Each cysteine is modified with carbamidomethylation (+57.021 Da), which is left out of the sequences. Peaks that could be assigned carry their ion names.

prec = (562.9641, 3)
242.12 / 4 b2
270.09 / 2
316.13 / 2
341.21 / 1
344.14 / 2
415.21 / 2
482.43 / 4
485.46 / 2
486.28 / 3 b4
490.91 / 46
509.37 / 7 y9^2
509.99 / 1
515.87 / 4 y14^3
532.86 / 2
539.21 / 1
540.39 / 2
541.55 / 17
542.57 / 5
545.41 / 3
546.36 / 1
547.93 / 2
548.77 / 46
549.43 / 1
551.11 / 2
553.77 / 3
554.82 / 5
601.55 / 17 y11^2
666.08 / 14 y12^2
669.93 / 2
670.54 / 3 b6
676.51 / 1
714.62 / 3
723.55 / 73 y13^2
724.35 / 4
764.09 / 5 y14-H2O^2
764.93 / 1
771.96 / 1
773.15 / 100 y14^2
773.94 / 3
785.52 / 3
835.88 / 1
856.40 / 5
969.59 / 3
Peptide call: (carb)-VVDEAINQVSSQRAK [35%]; alternatively none of these [65%]
Neutral mass: 1685.870 Da

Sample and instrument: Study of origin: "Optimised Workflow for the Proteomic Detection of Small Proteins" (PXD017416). The sample derives from Bacillus subtilis subsp. subtilis str. 168. Sample details: strain: 168 trp+; material: cells; extract: Lys-C digest; method: LTQ Orbitrap Elite, CID. Fragmentation = CID. MS2 resolution: low (0.5 m/z tolerance).